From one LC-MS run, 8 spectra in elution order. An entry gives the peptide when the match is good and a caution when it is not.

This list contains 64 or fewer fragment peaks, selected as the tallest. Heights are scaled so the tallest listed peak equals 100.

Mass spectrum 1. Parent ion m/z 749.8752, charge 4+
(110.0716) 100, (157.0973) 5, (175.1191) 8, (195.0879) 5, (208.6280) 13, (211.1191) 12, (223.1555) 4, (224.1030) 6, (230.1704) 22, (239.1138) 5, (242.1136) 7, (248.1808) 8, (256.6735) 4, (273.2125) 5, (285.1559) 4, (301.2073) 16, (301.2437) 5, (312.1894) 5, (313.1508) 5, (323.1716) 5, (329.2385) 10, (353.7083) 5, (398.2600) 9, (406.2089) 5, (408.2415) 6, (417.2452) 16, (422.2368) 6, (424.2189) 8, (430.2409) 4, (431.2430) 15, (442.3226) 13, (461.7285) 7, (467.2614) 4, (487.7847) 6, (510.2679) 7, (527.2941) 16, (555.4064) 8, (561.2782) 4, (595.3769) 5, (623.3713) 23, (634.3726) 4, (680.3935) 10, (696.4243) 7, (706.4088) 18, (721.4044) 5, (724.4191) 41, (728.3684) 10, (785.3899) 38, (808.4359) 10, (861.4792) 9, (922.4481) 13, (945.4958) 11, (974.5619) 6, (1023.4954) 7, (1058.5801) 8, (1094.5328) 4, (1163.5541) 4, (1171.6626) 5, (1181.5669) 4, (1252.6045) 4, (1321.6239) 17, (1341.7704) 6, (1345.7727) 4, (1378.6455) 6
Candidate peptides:
1. [+229.1629]-APPQTHLPSGASSGTGS[-18.0106]ASATHGGGSPPGTR (likely)
2. [+229.1629]-APPQTHLPSGASSGTGSAS[-18.0106]ATHGGGSPPGTR (unlikely)
Too few site-determining ions to place the modification firmly.
Annotated peaks (best match): imm H 110.0716, y(1) 175.1191, internal HG 195.0879, internal TH-CO 211.1191, internal PSG-H2O 224.1030, tag ion 230.1704, internal TH 239.1138, internal PSG 242.1136, a(1) 273.2125, b(1) 301.2073, internal PSGA 313.1508, internal PPQ 323.1716, b(2) 398.2600, b(6)-H2O 2+ 422.2368, internal PPQT 424.2189, y(4) 430.2409, b(6) 2+ 431.2430, y(10) 2+ 461.7285, b(7) 2+ 487.7847, y(5)-NH3 510.2679, y(5) 527.2941, internal PPQTH 561.2782, a(4) 595.3769, b(4) 623.3713, a(5) 696.4243, b(5)-H2O 706.4088, b(5) 724.4191, y(8) 728.3684, y(9) 785.3899, b(6) 861.4792, y(10) 922.4481, b(7) 974.5619, y(11) 1023.4954, y(12) 1094.5328, y(13) 1181.5669, y(14) 1252.6045, y(15) 1321.6239, y(16) 1378.6455

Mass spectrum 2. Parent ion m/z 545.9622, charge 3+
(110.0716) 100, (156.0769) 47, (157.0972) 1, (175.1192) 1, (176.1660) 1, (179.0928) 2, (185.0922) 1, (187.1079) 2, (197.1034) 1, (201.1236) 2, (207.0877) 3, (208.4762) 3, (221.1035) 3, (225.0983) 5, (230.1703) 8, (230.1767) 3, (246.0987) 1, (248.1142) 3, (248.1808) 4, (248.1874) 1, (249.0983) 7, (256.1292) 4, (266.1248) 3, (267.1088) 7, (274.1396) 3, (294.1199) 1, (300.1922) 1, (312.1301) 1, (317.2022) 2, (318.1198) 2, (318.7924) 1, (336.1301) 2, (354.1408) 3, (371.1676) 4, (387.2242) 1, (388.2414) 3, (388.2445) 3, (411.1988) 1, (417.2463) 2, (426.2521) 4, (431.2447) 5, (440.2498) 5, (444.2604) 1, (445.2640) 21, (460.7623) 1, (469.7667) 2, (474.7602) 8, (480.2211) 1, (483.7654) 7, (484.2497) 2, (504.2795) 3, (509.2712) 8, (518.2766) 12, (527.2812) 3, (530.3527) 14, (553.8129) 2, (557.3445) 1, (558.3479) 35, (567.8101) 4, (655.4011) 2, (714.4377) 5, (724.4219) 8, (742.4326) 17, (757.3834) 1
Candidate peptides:
1. [+229.1629]-SAGLPSHSSVISQH (confident)
Monoisotopic mass: 1634.8579 Da; Bond coverage: 12 of 13; Protein: Alpha-ketoglutarate dehydrogenase component 4 (KGD4, P82909); Species: Homo sapiens
Annotated peaks: imm H 110.0716, y(1) 156.0769, internal PS-CO 157.0972, internal PS 185.0922, internal SV 187.1079, internal SH-CO 197.1034, internal IS 201.1236, internal SH-H2O 207.0877, internal SH 225.0983, tag ion 230.1703, internal SSV-H2O 256.1292, y(2)-H2O 266.1248, y(2)-NH3 267.1088, internal SSV 274.1396, internal SHS-H2O 294.1199, internal SVI 300.1922, internal SHS 312.1301, b(1) 317.2022, y(3)-NH3 354.1408, y(3) 371.1676, internal SSVI 387.2242, b(2) 388.2414, internal HSSV 411.1988, b(7)-H2O 2+ 431.2447, b(7) 2+ 440.2498, b(3) 445.2640, b(8)-H2O 2+ 474.7602, b(8) 2+ 483.7654, y(4) 484.2497, b(9)-H2O 2+ 518.2766, b(9) 2+ 527.2812, a(4) 530.3527, b(4) 558.3479, b(10)-H2O 2+ 567.8101, b(5) 655.4011, a(6) 714.4377, b(6)-H2O 724.4219, b(6) 742.4326, y(7) 757.3834

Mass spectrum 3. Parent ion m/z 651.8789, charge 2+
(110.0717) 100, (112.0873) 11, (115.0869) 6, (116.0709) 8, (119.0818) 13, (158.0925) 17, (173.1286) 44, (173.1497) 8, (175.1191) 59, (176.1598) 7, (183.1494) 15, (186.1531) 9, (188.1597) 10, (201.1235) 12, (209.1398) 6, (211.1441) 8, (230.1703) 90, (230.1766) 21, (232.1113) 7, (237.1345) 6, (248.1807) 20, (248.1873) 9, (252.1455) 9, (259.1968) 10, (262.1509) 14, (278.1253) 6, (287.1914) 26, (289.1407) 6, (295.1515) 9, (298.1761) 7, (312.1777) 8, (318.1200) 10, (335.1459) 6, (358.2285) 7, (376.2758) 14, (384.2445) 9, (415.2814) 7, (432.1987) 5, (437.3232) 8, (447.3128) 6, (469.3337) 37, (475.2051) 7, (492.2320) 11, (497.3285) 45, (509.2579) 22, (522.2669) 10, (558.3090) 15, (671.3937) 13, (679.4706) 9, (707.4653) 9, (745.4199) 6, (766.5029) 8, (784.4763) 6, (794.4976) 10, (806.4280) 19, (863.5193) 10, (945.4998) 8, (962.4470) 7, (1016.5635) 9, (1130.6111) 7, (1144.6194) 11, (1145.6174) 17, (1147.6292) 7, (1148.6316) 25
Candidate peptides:
1. [+229.1629]-GPLPLSS[-18.0106]QHR (probable)
Monoisotopic mass: 1301.7407 Da; Bond coverage: 8 of 9; Protein: Matrin-3 (MATR3, P43243); Species: Homo sapiens
Annotated peaks: imm H 110.0717, imm R-NH3 112.0873, y(1)-NH3 158.0925, internal LS-CO 173.1286, y(1) 175.1191, internal PL-CO 183.1494, internal LS 201.1235, internal PL 211.1441, tag ion 230.1703, a(1) 259.1968, b(1) 287.1914, y(2)-NH3 295.1515, internal PLS 298.1761, y(2) 312.1777, internal S[-18.0106]QH 335.1459, b(2) 384.2445, a(3) 469.3337, y(4)-NH3 492.2320, b(3) 497.3285, y(4) 509.2579, a(5) 679.4706, b(5) 707.4653, a(6) 766.5029, b(6) 794.4976, y(7) 806.4280, b(7) 863.5193, y(9) 1016.5635

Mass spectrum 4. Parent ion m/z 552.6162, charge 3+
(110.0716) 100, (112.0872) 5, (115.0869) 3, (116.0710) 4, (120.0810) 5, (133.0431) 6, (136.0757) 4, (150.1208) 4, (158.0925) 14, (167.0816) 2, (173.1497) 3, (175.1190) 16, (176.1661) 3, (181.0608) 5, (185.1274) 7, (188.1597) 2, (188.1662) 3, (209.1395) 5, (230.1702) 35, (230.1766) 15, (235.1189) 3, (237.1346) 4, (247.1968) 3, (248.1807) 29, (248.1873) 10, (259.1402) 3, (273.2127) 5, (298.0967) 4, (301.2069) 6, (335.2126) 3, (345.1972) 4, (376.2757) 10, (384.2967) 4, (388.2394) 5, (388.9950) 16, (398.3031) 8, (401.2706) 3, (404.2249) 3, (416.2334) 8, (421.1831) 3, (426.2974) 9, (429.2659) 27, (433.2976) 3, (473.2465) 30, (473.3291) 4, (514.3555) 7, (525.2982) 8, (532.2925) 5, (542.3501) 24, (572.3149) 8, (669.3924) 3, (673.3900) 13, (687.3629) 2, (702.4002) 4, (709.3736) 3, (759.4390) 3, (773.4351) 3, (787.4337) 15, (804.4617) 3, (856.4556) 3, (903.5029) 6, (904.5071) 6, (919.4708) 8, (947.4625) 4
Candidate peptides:
1. [+229.1629]-AQLMNC[+57.0215]HVS[-18.0106]AGTR (probable)
Monoisotopic mass: 1654.8235 Da; Bond coverage: 10 of 12; Protein: Nucleus accumbens-associated protein 1 (NACC1, Q96RE7); Species: Homo sapiens
Annotated peaks: imm H 110.0716, imm R-NH3 112.0872, imm C(cam) 133.0431, y(1)-NH3 158.0925, y(1) 175.1190, internal HV-CO 209.1395, tag ion 230.1702, internal HV 237.1346, y(2)-NH3 259.1402, a(1) 273.2127, internal C[+57.0215]H 298.0967, b(1) 301.2069, a(2) 401.2706, y(4) 404.2249, b(2) 429.2659, y(5) 473.2465, a(3) 514.3555, b(3) 542.3501, y(6) 572.3149, b(4) 673.3900, y(7) 709.3736, a(5) 759.4390, b(5) 787.4337, a(6) 919.4708, b(6) 947.4625

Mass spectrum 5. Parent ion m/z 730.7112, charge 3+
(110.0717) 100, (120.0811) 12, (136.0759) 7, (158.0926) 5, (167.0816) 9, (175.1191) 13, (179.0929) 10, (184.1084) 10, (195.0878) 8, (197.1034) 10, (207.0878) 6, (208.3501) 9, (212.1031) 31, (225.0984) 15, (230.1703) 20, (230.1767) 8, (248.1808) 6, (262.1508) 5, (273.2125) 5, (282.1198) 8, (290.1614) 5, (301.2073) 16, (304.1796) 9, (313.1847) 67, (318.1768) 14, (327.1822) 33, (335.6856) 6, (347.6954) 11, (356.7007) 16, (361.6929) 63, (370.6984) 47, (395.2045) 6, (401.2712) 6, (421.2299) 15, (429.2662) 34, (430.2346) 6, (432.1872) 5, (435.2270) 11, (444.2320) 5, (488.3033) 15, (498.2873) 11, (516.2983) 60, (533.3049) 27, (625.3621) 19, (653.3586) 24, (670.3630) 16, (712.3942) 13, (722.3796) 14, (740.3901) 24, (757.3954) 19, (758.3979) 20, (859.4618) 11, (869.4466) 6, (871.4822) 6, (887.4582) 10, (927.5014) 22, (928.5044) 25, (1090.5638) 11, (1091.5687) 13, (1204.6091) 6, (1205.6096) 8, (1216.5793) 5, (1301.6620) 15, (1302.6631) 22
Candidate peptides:
1. [+229.1629]-AQSHSFPNYGLSHGLTSR with an M+2 precursor (confident)
Monoisotopic mass: 2187.1024 Da; Bond coverage: 14 of 17; Protein: Haloacid dehalogenase-like hydrolase domain-containing protein 3 (HDHD3, Q9BSH5); Species: Homo sapiens
Annotated peaks: imm H 110.0717, imm F 120.0811, imm Y 136.0759, y(1)-NH3 158.0926, y(1) 175.1191, internal PN-CO 184.1084, internal HG 195.0878, internal SH-CO 197.1034, internal SH-H2O 207.0878, internal PN 212.1031, internal SH 225.0984, tag ion 230.1703, y(2) 262.1508, a(1) 273.2125, internal SHG 282.1198, b(1) 301.2073, b(4)-H2O 2+ 318.1768, b(4) 2+ 327.1822, y(6) 2+ 335.6856, b(5)-H2O 2+ 361.6929, b(5) 2+ 370.6984, internal GLSH 395.2045, a(2) 401.2712, b(2) 429.2662, internal PNYG 432.1872, b(6)-H2O 2+ 435.2270, b(6) 2+ 444.2320, a(3) 488.3033, b(3)-H2O 498.2873, b(3) 516.2983, y(5) 533.3049, a(4) 625.3621, b(4) 653.3586, y(6) 670.3630, a(5) 712.3942, b(5)-H2O 722.3796, b(5) 740.3901, y(7) 757.3954, y(7) M+1 758.3979, a(6) 859.4618, b(6)-H2O 869.4466, b(6) 887.4582, y(9) 927.5014, y(9) M+1 928.5044, y(10) 1090.5638, y(10) M+1 1091.5687, y(11) 1204.6091, y(11) M+1 1205.6096, y(12) 1301.6620, y(12) M+1 1302.6631

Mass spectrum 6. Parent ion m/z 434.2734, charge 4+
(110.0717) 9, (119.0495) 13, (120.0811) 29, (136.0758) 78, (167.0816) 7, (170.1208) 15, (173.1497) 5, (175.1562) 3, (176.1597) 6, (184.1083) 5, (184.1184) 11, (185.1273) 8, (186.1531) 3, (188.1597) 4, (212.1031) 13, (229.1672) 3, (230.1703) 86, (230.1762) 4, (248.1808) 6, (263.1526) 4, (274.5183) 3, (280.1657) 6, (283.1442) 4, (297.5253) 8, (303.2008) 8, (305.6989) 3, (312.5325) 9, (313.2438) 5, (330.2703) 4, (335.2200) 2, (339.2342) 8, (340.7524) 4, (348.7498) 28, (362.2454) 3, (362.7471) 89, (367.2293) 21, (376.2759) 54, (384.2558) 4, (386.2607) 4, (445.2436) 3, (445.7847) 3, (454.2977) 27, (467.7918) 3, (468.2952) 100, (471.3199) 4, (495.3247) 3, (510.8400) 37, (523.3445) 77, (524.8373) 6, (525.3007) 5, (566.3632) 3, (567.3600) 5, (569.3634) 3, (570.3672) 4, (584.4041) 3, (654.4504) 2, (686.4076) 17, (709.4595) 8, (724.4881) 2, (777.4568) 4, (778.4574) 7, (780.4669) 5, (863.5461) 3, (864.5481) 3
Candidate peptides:
1. [+229.1629]-HK[+229.1629]PNIYFK[+229.1629] (confident)
Monoisotopic mass: 1733.0597 Da; Bond coverage: 7 of 7; Protein: Developmentally-regulated GTP-binding protein 2 (DRG2, P55039); Species: Homo sapiens
Annotated peaks: imm H 110.0717, imm F 120.0811, imm Y 136.0758, internal PN-CO 184.1083, b(1) 2+ 184.1184, internal PN 212.1031, tag ion 230.1703, b(3) 3+ 274.5183, b(4) 3+ 312.5325, a(1) 339.2342, b(2) 2+ 362.7471, b(1) 367.2293, y(1) 376.2759, b(4) 2+ 468.2952, y(2) 523.3445, b(5) 2+ 524.8373, internal K[+229.1629]PN 569.3634, y(3) 686.4076, b(2) 724.4881

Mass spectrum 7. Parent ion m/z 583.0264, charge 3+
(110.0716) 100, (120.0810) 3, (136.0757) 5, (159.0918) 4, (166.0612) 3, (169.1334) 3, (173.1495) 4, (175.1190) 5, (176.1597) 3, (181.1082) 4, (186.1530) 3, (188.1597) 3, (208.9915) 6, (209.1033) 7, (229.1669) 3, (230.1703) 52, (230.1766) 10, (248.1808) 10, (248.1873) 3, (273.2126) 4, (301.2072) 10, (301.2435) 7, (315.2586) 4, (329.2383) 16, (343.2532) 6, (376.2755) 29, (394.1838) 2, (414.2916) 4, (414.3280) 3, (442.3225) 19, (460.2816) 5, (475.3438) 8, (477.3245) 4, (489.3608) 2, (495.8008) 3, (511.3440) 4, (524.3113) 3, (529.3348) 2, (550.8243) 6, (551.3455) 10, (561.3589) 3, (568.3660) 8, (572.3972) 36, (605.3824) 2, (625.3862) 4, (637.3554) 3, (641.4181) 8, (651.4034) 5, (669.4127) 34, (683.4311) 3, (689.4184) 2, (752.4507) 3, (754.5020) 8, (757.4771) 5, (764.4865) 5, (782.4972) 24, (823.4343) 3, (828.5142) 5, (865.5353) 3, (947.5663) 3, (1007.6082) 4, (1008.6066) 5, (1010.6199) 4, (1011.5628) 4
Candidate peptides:
1. [+229.1629]-VLS[-18.0106]GTIHAGQPVK[+229.1629] (probable)
Monoisotopic mass: 1746.0558 Da; Bond coverage: 12 of 12; Protein: 116 kDa U5 small nuclear ribonucleoprotein component (EFTUD2, Q15029); Species: Homo sapiens
Annotated peaks: imm H 110.0716, internal HA-CO 181.1082, internal HA 209.1033, tag ion 230.1703, a(1) 301.2435, b(1) 329.2383, y(1) 376.2755, internal HAGQ 394.1838, a(2) 414.3280, b(2) 442.3225, b(7) 2+ 460.2816, y(2) 475.3438, b(8) 2+ 495.8008, b(3) 511.3440, b(9) 2+ 524.3113, b(4) 568.3660, y(3) 572.3972, a(5) 641.4181, b(5)-H2O 651.4034, b(5) 669.4127, y(4)-NH3 683.4311, a(6) 754.5020, y(5) 757.4771, b(6)-H2O 764.4865, b(6) 782.4972, y(6) 828.5142

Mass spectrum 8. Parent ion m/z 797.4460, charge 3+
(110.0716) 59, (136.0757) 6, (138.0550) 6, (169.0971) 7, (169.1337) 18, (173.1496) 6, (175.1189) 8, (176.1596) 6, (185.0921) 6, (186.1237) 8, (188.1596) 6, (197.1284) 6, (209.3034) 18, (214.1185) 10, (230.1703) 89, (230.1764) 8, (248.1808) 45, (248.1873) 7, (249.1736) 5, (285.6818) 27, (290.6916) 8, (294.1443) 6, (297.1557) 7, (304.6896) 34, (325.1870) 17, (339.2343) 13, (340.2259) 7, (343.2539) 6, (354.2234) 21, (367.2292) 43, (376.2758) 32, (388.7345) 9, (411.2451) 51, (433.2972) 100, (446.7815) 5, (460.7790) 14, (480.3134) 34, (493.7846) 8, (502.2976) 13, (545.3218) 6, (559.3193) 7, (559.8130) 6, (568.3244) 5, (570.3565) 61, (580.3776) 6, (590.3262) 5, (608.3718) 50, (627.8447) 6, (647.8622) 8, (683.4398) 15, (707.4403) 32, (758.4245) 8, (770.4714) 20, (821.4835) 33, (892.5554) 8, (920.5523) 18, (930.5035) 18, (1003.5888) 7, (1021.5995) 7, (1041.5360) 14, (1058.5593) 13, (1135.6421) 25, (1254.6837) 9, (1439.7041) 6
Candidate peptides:
1. [+229.1629]-HLQVNVTNPVQC[+57.0215]SLHGK[+229.1629] with an M+1 precursor (confident)
Monoisotopic mass: 2388.3102 Da; Bond coverage: 15 of 16; Protein: Unconventional myosin-Id (MYO1D, O94832); Species: Homo sapiens
Annotated peaks: imm H 110.0716, internal PV-CO 169.1337, internal VN-CO 186.1237, internal PV 197.1284, internal VN 214.1185, tag ion 230.1703, y(3) 2+ 285.6818, b(3) 2+ 304.6896, internal PVQ 325.1870, a(1) 339.2343, b(4) 2+ 354.2234, b(1) 367.2292, y(1) 376.2758, b(5) 2+ 411.2451, y(2) 433.2972, b(6) 2+ 460.7790, b(2) 480.3134, b(7)-H2O 2+ 502.2976, b(8)-H2O 2+ 559.3193, b(8)-NH3 2+ 559.8130, b(8) 2+ 568.3244, y(3) 570.3565, a(3) 580.3776, b(3) 608.3718, y(9) 2+ 627.8447, y(4) 683.4398, b(4) 707.4403, y(5) 770.4714, b(5) 821.4835, a(6) 892.5554, b(6) 920.5523, y(6) 930.5035, b(7)-H2O 1003.5888, b(7) 1021.5995, y(7)-NH3 1041.5360, y(7) 1058.5593, b(8) 1135.6421, y(9) 1254.6837

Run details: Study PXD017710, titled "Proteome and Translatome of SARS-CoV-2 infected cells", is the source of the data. Sample from Homo sapiens. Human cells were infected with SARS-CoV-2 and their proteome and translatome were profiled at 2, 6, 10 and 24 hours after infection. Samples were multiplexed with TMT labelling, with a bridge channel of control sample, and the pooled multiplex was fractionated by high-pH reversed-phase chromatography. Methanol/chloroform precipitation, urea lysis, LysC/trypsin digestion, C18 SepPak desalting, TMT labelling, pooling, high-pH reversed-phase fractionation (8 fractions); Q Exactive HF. Recorded for this sample: run type: fraction series; material: cells; fraction: 8. Proteins were proteolysed with trypsin. How were the spectra acquired? On Q Exactive HF, using HCD.